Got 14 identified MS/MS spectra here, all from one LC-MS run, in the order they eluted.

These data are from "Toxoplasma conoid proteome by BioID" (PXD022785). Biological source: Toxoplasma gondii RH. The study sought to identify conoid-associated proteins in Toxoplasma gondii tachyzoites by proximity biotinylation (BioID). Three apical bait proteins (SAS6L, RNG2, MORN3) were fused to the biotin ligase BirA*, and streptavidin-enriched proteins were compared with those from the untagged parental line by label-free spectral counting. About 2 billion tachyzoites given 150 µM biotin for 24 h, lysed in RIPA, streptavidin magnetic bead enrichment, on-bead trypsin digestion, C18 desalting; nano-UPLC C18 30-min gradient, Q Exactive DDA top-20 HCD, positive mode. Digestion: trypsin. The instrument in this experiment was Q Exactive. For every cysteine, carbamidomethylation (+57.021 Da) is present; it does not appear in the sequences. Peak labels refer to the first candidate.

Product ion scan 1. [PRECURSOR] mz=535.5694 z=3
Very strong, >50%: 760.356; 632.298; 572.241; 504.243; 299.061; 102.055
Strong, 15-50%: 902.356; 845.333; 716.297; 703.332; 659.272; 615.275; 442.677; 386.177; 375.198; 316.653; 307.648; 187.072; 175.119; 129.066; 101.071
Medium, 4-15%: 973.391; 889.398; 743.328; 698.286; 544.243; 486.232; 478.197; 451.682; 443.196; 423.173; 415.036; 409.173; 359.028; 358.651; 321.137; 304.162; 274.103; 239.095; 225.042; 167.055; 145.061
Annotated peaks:
mz,ion
101.071,immonium Q
102.055,immonium E
129.066,GA internal
145.061,SG internal
175.119,y1
187.072,GE internal
274.103,GES internal
304.162,y2
307.648,y5-H2O(2+)
316.653,y5(2+)
321.137,b7-H2O(2+)
358.651,b8(2+)
375.198,y3
386.177,b4
423.173,b9(2+)
442.677,b10-H2O(2+)
443.196,b5
451.682,b10(2+)
478.197,b11-H2O(2+)
486.232,y4-H2O
504.243,y4
544.243,a6
572.241,b6
615.275,y5-NH3
632.298,y5
659.272,b7
698.286,b8-H2O
703.332,y6
716.297,b8
743.328,y7-NH3
760.356,y7
845.333,b9
889.398,y8
902.356,b10
973.391,b11
Peptide call: GRGDGESGEGAQEAER
Confidence: confident
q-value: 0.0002
Protein: Regulator of chromosome condensation RCC1 (BN1205_034310, B9QGB2)
Protein's organism: Toxoplasma gondii
Stretches of unproven order: G1-D4

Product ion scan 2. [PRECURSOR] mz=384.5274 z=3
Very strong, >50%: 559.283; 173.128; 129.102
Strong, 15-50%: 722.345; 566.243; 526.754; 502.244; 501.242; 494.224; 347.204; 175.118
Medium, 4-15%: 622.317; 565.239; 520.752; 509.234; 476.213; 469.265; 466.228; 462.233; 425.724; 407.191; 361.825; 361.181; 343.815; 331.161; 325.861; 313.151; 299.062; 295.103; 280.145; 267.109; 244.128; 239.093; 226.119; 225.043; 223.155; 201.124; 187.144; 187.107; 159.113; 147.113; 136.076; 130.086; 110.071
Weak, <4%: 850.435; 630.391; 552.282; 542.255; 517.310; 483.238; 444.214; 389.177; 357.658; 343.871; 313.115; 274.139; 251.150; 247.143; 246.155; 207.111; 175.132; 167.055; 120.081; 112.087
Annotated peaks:
mz,ion
112.087,immonium R-NH3
136.076,immonium Y
159.113,a2
175.118,y1
187.107,b2
246.155,y2
274.139,a3
280.145,y5(2+)
313.151,SDK-H2O internal
331.161,SDK internal
347.204,y3
407.191,DKY internal
425.724,y7(2+)
462.233,y4
483.238,y8(2+)
494.224,SDKY internal
526.754,y9(2+)
542.255,y5-NH3
559.283,y5
722.345,y6
850.435,y7
Peptide call: VSDKYPDTAR
Confidence: confident
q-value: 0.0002
Protein: S1/P1nuclease (BN1205_091210, B6KFB6)
Protein's organism: Toxoplasma gondii
Stretches of unproven order: none

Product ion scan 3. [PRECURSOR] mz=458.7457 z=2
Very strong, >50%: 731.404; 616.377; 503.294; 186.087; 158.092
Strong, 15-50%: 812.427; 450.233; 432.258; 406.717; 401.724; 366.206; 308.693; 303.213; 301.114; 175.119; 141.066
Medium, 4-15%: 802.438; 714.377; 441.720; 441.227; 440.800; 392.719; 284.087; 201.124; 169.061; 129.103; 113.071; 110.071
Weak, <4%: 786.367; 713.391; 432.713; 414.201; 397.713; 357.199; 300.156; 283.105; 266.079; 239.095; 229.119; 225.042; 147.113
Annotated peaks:
mz,ion
129.103,y1-H2O
147.113,y1
283.105,b3-H2O
284.087,b3-NH3
300.156,EGI internal
301.114,b3
303.213,y2
308.693,y5(2+)
392.719,y7-H2O(2+)
401.724,y7(2+)
414.201,b4
450.233,prec-NH3(2+)
503.294,y4
616.377,y5
802.438,y7
Peptide call: NEGIEARK
Confidence: fairly confident
Other contenders: NGEIEARK, doubtful
The order of two neighbouring residues is in doubt.
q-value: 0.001
Stretches of unproven order: E2-G3, E5-A6

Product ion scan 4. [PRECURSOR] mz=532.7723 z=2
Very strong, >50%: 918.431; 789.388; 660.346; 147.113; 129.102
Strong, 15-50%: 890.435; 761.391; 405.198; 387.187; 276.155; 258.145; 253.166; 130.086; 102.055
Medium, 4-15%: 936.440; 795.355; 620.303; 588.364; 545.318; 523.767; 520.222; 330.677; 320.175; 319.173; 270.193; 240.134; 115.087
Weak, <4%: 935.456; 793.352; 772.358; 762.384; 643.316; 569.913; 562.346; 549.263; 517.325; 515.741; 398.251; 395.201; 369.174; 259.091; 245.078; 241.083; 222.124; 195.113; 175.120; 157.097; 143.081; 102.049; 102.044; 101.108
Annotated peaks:
mz,ion
101.108,immonium K
102.055,immonium E
129.102,y1-H2O
130.086,y1-NH3
147.113,y1
241.083,EE-H2O internal
245.078,DE internal
253.166,b2-NH3
258.145,y2-H2O
259.091,EE internal
270.193,b2
276.155,y2
330.677,b5(2+)
387.187,y3-H2O
395.201,b6(2+)
398.251,b3
405.198,y3
517.325,a4
520.222,y4
523.767,prec-H2O(2+)
545.318,b4
643.316,b5-NH3
660.346,b5
761.391,a6
772.358,b6-NH3
789.388,b6
795.355,y6
890.435,a7
918.431,b7
Peptide call: LRQFDEEK
Confidence: confident
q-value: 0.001
Stretches of unproven order: L1-R2

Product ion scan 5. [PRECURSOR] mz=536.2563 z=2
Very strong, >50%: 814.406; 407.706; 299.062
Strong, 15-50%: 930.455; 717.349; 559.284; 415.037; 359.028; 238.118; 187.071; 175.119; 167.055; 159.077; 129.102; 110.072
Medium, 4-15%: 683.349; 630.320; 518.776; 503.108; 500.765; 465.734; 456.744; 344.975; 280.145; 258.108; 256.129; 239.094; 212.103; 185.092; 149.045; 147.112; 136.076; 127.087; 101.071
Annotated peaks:
mz,ion
159.077,a2
175.119,y1
185.092,PS internal
187.071,b2
238.118,APS-H2O internal
256.129,APS internal
258.108,b3
280.145,y5(2+)
407.706,y8(2+)
559.284,y5
630.320,y6
717.349,y7
814.406,y8
Peptide call: DAAPSAPSAER
Confidence: confident
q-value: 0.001
Protein: mRNA decapping enzyme, putative (BN1205_039360, A0A0F7UP55)
Protein's organism: Toxoplasma gondii
Stretches of unproven order: D1-A2, P7-E10

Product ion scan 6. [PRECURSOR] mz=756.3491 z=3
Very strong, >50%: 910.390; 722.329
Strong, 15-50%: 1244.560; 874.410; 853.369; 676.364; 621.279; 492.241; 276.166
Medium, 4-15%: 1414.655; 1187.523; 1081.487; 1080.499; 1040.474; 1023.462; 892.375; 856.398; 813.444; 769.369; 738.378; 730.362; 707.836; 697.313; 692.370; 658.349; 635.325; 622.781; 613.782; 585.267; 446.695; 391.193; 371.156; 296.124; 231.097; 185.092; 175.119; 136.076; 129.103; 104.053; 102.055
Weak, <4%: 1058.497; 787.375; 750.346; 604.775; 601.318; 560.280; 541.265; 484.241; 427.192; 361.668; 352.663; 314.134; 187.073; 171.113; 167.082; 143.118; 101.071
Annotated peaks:
mz,ion
102.055,immonium E
104.053,immonium M
143.118,GL-CO internal
167.082,SP-H2O internal
171.113,GL internal
175.119,y1
185.092,SP internal
231.097,ET internal
276.166,y2
296.124,PSE-H2O internal
314.134,PSE internal
352.663,y6-H2O(2+)
361.668,y6(2+)
371.156,EGSP internal
391.193,y3
427.192,y7(2+)
446.695,y8-H2O(2+)
484.241,PSEGL internal
492.241,y4
585.267,b11-H2O(2+)
601.318,b5
613.782,b12-H2O(2+)
621.279,y5
622.781,b12(2+)
697.313,y13(2+)
707.836,b14(2+)
722.329,y6
730.362,b6
750.346,prec-H2O(3+)
769.369,b7-H2O
787.375,b7
853.369,y7
856.398,b8-H2O
874.410,b8
892.375,y8-H2O
910.390,y8
1023.462,y9
1040.474,b10-H2O
1058.497,b10
1080.499,y10
1187.523,b11
1244.560,b12
1414.655,b14
Peptide call: KLETEEGSPSEGLGMTETDTR
Confidence: confident
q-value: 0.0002
Protein: Protein-serine/threonine kinase (BN1205_070170, A0A125YN93)
Protein's organism: Toxoplasma gondii
Stretches of unproven order: K1-E5, P9-S10

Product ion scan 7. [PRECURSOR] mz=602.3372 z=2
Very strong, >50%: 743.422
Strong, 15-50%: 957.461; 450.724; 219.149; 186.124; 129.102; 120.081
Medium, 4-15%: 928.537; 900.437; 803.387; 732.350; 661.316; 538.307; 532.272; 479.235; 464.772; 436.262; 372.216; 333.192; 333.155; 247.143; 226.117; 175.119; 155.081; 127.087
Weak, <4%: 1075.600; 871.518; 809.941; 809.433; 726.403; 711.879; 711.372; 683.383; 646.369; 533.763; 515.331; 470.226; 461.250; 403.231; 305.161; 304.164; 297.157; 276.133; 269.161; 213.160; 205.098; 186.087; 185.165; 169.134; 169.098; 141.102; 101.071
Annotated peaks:
mz,ion
101.071,a2
120.081,immonium F
175.119,y1
185.165,LV-CO internal
186.124,GK internal
205.098,FG internal
213.160,LV internal
276.133,b3
305.161,a4
333.155,b4
333.192,FGK internal
372.216,y7(2+)
436.262,y8(2+)
461.250,b5
464.772,y9(2+)
515.331,y5
538.307,y10(2+)
646.369,y6
726.403,y7-NH3
743.422,y7
871.518,y8
928.537,y9
1075.600,y10
Peptide call: GAFGKPMGLVAR
Confidence: confident
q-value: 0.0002
Protein: 60S ribosomal protein L10, putative (BN1205_082480, B9PTX0)
Protein's organism: Toxoplasma gondii
Stretches of unproven order: G1-A2, G8-A11
Probably co-isolated: FVGPAAEEVER/2 at m/z 602.31, with b2 247.143, b3 304.164, y3 403.231, y4 532.272, y5 661.316, y6 732.350, y7 803.387, y8 900.437, y9 957.461

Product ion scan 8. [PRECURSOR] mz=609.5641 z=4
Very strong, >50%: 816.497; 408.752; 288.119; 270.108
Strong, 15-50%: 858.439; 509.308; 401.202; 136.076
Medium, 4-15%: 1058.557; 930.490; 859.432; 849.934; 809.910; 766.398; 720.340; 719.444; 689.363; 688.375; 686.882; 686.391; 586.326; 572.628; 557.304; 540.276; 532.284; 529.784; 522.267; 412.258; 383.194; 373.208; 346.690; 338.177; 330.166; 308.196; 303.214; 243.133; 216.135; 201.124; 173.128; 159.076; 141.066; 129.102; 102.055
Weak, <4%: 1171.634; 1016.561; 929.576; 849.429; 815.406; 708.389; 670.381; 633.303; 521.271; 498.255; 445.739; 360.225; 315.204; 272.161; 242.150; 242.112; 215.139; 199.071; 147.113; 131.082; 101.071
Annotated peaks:
mz,ion
101.071,immonium Q
102.055,immonium E
129.102,y1-H2O
136.076,immonium Y
147.113,y1
216.135,b2
303.214,y2
315.204,b3
521.271,y9-NH3(2+)
529.784,y9(2+)
532.284,y4
540.276,y14(3+)
557.304,b5
572.628,y15(3+)
586.326,y10(2+)
686.391,y12(2+)
688.375,y6
766.398,y13(2+)
809.910,b14(2+)
849.429,y15-H2O(2+)
849.934,y15-NH3(2+)
858.439,y15(2+)
930.490,y8
1058.557,y9
1171.634,y10
Peptide call: SKVNQYPSCSLLQLEGVNDRK
Confidence: confident
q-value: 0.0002
Protein: 60s ribosomal protein L33-A, putative (BN1205_002620, B9PR43)
Protein's organism: Toxoplasma gondii
Stretches of unproven order: S1-K2, N4-Q5, S10-L11, G16-V17, N18-D19
Probably co-isolated: ASELPPIPPPAK/2 at m/z 608.85, with b2 159.076, b3 288.119, b4 401.202, y4 412.258, b5 498.255, y5 509.308, b7 708.389, y7 719.444, y8 816.497, y9 929.576

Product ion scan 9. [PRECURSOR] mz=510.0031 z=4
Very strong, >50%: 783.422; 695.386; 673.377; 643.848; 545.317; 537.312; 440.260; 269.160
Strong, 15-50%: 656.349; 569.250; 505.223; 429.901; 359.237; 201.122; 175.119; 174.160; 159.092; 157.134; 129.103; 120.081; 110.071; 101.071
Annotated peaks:
mz,ion
101.071,immonium Q
110.071,immonium H
120.081,immonium F
159.092,immonium W
175.119,y1
359.237,y3
505.223,b8(2+)
545.317,y4
569.250,b9(2+)
656.349,y5-NH3
673.377,y5
Peptide call: FHHIEETDQNLQWLAR
Confidence: fairly confident
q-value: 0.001
Protein: P-type Ca(2+) transporter (BN1205_025160, B6KJD0)
Protein's organism: Toxoplasma gondii
Stretches of unproven order: F1-D8, N10-L11, L14-A15

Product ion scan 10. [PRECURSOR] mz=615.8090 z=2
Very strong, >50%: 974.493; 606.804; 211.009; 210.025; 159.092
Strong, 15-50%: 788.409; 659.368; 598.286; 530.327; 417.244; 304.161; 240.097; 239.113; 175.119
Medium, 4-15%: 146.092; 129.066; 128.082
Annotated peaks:
mz,ion
159.092,immonium W
175.119,y1
239.113,b2-H2O
240.097,b2-NH3
304.161,y2
417.244,y3
530.327,y4
606.804,prec-H2O(2+)
659.368,y5
788.409,y6
974.493,y7
Peptide call: QQWEELLER
Confidence: confident
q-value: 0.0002
Protein: Eukaryotic translation initiation factor 3 subunit M (BN1205_006590, B9PQ71)
Protein's organism: Toxoplasma gondii
Stretches of unproven order: none

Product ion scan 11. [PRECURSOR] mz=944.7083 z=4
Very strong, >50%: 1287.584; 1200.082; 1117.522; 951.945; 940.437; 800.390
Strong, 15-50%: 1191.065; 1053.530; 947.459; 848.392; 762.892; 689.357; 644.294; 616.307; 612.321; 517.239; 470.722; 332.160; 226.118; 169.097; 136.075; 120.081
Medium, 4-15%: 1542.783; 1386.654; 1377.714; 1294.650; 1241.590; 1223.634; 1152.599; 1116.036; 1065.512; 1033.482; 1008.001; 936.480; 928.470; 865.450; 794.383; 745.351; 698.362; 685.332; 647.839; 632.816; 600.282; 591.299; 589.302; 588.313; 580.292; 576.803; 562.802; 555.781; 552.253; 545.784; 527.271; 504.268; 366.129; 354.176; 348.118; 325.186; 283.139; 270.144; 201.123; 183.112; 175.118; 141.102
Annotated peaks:
mz,ion
120.081,immonium F
136.075,immonium Y
141.102,PA-CO internal
169.097,PA internal
175.118,y1
183.112,b2-H2O
201.123,b2
226.118,PQ internal
270.144,b3-H2O
283.139,PQG internal
332.160,PAY internal
354.176,PQGA internal
470.722,y8(2+)
517.239,y13(3+)
527.271,b11(2+)
552.253,y9(2+)
576.803,b12(2+)
600.282,y5
612.321,b13(2+)
616.307,PQGAYV internal
644.294,y11(2+)
647.839,b14(2+)
689.357,b15-H2O(2+)
698.362,b15(2+)
745.351,y20(3+)
762.892,b16-H2O(2+)
928.470,b19-H2O(2+)
940.437,y8
951.945,y17(2+)
1033.482,y18(2+)
1053.530,b11
1117.522,y20(2+)
1152.599,b12
1191.065,y21(2+)
1223.634,b13
1241.590,y22(2+)
1287.584,y11
1377.714,b15-H2O
1386.654,y12
1542.783,b16
Peptide call: LSSPSGRPDGVVAATFPAYPQGAYVPSYPGWNSSHR
Confidence: fairly confident
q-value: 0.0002
Protein: Uncharacterized protein (TGRH88_050710, A0A7J6JX58)
Protein's organism: Toxoplasma gondii
Stretches of unproven order: L1-S2, S3-V11, P17-A18, P20-A23, P26-S27, P29-W31, N32-H35

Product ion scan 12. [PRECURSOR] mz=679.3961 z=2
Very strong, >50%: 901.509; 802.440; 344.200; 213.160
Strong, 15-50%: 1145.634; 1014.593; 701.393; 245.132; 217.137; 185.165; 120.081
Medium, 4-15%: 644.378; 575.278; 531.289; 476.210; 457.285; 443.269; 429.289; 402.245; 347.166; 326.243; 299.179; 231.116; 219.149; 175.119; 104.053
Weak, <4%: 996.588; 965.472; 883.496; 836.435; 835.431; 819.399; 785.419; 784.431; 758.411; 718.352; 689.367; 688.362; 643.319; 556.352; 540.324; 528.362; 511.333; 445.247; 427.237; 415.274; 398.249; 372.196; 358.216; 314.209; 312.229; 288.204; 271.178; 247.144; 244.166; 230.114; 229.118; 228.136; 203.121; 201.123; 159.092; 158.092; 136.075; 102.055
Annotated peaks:
mz,ion
102.055,immonium E
104.053,immonium M
158.092,y1-NH3
175.119,y1
185.165,a2
201.123,VT internal
203.121,VM-CO internal
213.160,b2
217.137,ML-CO internal
228.136,NI internal
231.116,VM internal
245.132,ML internal
271.178,y2-NH3
288.204,y2
314.209,LVT internal
344.200,b3
402.245,y3
429.289,a4
443.269,VMLV internal
445.247,MLVT internal
457.285,b4
531.289,y4
556.352,b5
644.378,y5
701.393,y6
784.431,y7-H2O
785.419,y7-NH3
802.440,y7
883.496,y8-H2O
901.509,y8
996.588,y9-H2O
1014.593,y9
1145.634,y10
Peptide call: LVMLVTGIENIR
Confidence: confident
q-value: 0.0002
Protein: asparagine--tRNA ligase (BN1205_017780, B9Q605)
Protein's organism: Toxoplasma gondii
Stretches of unproven order: L1-V2

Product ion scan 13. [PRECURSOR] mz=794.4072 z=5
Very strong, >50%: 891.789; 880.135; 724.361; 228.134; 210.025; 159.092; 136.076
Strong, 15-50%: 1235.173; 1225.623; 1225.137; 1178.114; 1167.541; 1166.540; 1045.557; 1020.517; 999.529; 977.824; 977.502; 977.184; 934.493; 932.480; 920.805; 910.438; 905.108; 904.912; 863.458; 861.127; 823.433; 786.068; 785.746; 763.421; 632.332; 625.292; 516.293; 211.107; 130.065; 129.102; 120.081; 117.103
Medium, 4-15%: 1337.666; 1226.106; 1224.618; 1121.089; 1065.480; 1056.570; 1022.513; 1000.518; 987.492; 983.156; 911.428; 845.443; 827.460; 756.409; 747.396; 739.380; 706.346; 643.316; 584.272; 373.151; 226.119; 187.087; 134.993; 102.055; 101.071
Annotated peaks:
mz,ion
101.071,immonium Q
102.055,immonium E
129.102,y1-H2O
136.076,immonium Y
159.092,immonium W
226.119,PAG internal
373.151,WEG internal
584.272,b11(2+)
625.292,b6
706.346,b7-H2O
724.361,b7
747.396,y22(3+)
763.421,y16(2+)
785.746,y23(3+)
823.433,y24(3+)
827.460,y17(2+)
845.443,y8
861.127,y25(3+)
880.135,y26(3+)
910.438,b8
932.480,y9
934.493,y27(3+)
977.184,y29(3+)
999.529,y20(2+)
1045.557,y10
1167.541,b11
1178.114,y23(2+)
Peptide call: IHTSGEVWEGAYGLLDELSQEKPAGAALLSSSRPSPSK
Confidence: fairly confident
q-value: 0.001
Protein: Acetyl-coA carboxylase ACC2 (TGRH88_058840, A0A7J6JU05)
Protein's organism: Toxoplasma gondii
Stretches of unproven order: I1-E6, G10-A11, E17-L18, S19-E21, P23-L28, S31-K38

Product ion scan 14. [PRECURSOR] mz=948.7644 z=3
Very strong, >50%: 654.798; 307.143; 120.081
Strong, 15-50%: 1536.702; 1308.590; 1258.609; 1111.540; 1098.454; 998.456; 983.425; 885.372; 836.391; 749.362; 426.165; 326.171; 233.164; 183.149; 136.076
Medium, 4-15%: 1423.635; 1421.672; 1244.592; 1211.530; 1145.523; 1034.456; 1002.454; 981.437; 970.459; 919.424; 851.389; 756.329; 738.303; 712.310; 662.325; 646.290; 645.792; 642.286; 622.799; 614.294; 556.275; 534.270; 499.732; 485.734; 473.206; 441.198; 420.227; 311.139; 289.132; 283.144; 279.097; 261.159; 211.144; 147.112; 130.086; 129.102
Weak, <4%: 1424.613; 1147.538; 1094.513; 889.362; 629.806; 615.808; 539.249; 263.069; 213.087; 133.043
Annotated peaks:
mz,ion
120.081,immonium F
129.102,y1-H2O
130.086,y1-NH3
133.043,immonium C(cam)
136.076,immonium Y
147.112,y1
183.149,PL-CO internal
211.144,PL internal
213.087,DP internal
233.164,a2
261.159,b2
263.069,DM[Oxidation] internal
279.097,YD internal
283.144,FY-CO internal
289.132,y2-H2O
307.143,y2
311.139,FY internal
326.171,DPL internal
420.227,y3
426.165,FYD internal
441.198,DPLD internal
473.206,PLDM[Oxidation] internal
499.732,b8(2+)
534.270,y4
539.249,LFYD internal
556.275,b9(2+)
614.294,a5
622.799,y11-CH4SO(2+)
629.806,b10(2+)
642.286,b5
645.792,y11-H2O(2+)
646.290,y11-NH3(2+)
654.798,y11(2+)
662.325,y5
712.310,y12(2+)
749.362,y6
756.329,b6
836.391,y7
885.372,b7
919.424,y8-CH4SO
970.459,a8
981.437,b8-NH3
983.425,y8
998.456,b8
1034.456,y9-CH4SO
1094.513,b9-NH3
1098.454,y9
1111.540,b9
1147.538,y10-CH4SO
1211.530,y10
1244.592,y11-CH4SO
1258.609,b10
1308.590,y11
1421.672,b11
1536.702,b12
Peptide call: FIDEHNELLFYDPLDM[Oxidation]SSQNICK
Confidence: confident
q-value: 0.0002
Protein: pyruvate carboxylase (BN1205_032410, V4YQK1)
Protein's organism: Toxoplasma gondii
Stretches of unproven order: F1-I2, D3-H5